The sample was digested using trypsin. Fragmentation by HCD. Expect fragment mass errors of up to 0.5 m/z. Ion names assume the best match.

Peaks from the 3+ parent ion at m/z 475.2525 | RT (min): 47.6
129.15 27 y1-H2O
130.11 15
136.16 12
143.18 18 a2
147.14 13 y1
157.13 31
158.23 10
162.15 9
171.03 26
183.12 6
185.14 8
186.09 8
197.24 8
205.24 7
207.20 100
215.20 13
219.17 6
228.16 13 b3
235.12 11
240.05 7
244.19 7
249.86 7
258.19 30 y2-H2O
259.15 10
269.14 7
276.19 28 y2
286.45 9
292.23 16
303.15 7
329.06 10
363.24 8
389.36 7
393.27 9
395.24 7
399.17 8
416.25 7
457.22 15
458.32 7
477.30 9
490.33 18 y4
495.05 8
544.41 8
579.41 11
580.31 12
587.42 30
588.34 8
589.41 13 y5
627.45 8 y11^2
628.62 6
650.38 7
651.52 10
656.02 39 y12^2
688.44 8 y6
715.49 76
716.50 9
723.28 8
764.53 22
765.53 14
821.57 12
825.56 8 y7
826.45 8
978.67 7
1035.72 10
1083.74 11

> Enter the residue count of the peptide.
It contains 13 residues.

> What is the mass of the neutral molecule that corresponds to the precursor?
Mass (neutral) 1422.736 Da, computed as (m/z − 1.00728) × 3.

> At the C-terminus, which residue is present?
It is lysine (K).

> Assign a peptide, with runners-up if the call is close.
1. LGGIEEHVVVDEK [0.99]